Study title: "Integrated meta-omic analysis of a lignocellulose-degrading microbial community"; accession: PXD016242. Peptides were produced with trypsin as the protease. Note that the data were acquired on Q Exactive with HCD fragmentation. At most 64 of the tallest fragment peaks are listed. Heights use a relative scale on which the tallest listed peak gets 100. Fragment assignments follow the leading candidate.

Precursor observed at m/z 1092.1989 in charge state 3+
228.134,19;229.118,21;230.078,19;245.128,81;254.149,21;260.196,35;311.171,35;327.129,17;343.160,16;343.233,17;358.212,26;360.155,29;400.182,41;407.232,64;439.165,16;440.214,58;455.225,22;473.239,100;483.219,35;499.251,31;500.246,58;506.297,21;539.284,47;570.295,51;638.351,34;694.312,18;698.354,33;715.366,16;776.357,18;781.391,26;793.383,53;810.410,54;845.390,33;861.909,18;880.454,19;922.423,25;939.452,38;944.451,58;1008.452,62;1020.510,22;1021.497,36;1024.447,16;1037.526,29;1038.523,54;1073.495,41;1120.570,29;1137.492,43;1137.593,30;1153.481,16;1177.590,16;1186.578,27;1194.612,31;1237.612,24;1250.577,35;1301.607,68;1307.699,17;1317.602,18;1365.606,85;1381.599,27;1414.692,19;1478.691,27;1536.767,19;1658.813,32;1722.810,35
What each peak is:
m/z 254.15: b3-H2O
m/z 260.20: y2
m/z 311.17: int PNV
m/z 327.13: int NDP
m/z 343.16: int NVE
m/z 343.23: y3-CH4SO
m/z 358.21: int PFI
m/z 360.16: int DPF
m/z 400.18: int GIND
m/z 407.23: y3
m/z 439.17: int QYM(ox)
m/z 440.21: int PNVE
m/z 473.24: int DPFI
m/z 483.22: b5-NH3
m/z 500.25: b5
m/z 506.30: y4-CH4SO
m/z 539.28: int PNVEV
m/z 570.30: y4
m/z 638.35: int PNVEVV
m/z 694.31: b7-NH3
m/z 698.35: y5
m/z 715.37: int PFIDLE
m/z 793.38: b8-NH3
m/z 810.41: b8
m/z 922.42: b9-NH3
m/z 939.45: b9
m/z 1020.51: b10-H2O
m/z 1021.50: b10-NH3
m/z 1024.45: y7
m/z 1038.52: b10
m/z 1120.57: b11-NH3
m/z 1137.59: b11
m/z 1153.48: y8
m/z 1177.59: b12-NH3
m/z 1194.61: b12
m/z 1307.70: b13
m/z 1317.60: y10-CH4SO
m/z 1381.60: y10
m/z 1536.77: b15
ID: ASLNNPNVEVVGINDPFIDLEYM(diox)QYM(ox)LK [75%]; ASLNNPNVEVVGINDP(ox)FIDLEYM(diox)QYMLK [10%]
The site of the modification is ambiguous.